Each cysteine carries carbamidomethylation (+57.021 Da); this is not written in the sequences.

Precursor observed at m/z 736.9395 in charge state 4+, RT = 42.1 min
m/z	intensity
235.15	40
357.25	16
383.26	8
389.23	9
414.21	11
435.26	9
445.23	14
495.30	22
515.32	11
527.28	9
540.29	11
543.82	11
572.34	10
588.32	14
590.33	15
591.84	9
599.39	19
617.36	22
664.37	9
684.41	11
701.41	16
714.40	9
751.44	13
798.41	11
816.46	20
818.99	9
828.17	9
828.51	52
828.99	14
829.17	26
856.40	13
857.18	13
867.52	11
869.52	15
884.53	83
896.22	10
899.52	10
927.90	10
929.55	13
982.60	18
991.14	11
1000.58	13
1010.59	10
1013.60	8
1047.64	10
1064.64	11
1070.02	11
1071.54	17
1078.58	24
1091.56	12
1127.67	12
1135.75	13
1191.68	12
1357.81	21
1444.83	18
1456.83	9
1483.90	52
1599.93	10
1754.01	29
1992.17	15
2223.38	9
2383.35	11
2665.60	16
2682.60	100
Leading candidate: YVLSPYKLNLVATPLFLKPGIPYPIK
Assignment confidence: very likely
Modifications: none
Molecular formula: C147H230N30O33
Monoisotopic mass: 2943.7242 Da
Precursor mass error: +1.6 ppm
Matched intensity: 38%
Bond coverage: 10 of 25
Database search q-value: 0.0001
Source protein: Complement C5 (C5, P01031)
Organism: Homo sapiens
Order taken from the database: P5-K7, L8-N9, V11-K18, P19-I21, P22-Y23, P24-K26
Annotation:
235.15 → a2
357.25 → y3
599.39 → internal PLFLK
617.36 → y5
818.99 → y15-H2O 2+
828.17 → y22 3+
857.18 → y23 3+
884.53 → y8
927.90 → y25 3+
982.60 → y18-NH3 2+
1047.64 → y19 2+
1078.58 → b9
1191.68 → b10
1444.83 → b13-H2O
2665.60 → y24-NH3
2682.60 → y24

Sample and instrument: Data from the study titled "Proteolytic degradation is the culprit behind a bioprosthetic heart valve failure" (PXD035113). The sample material stems from Homo sapiens. The enzyme used for digestion was trypsin. Acquired on maXis.